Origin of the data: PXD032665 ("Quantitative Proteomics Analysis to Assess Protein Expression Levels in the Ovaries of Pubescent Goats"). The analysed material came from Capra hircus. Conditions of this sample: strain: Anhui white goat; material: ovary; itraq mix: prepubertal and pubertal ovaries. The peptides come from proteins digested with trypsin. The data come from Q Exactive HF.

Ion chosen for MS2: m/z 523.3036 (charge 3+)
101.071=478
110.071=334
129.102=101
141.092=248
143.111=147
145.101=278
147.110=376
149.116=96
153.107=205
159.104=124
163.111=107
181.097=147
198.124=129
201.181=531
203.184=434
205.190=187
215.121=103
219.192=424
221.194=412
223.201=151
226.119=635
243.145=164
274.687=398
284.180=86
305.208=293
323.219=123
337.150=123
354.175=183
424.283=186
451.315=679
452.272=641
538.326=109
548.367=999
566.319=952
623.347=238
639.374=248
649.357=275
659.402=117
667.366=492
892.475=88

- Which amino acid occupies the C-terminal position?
  Lysine, symbol K.

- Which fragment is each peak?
  451.32 y1, 548.37 y2, 274.69 y2++, 452.27 b1, 566.32 b2, 667.37 b3, 892.48 b5, 659.40 y3-NH3, 649.36 b3-H2O, 424.28 a1, 538.33 a2, 639.37 a3, 198.12 int PQ-CO, 226.12 int PQ, 354.18 int PQQ, 101.07 immonium Q, 305.21 tag ion

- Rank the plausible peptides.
  (+304.21)-FNTPQQPK(+304.21) (prob. 99%)

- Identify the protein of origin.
  Obg-like ATPase 1 (OLA1, A0A452FWQ6), residues 394 to 401.

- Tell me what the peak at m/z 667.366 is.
  You are looking at b3 at m/z 667.366, which corresponds to the first 3 residues (FNT), charge 1+.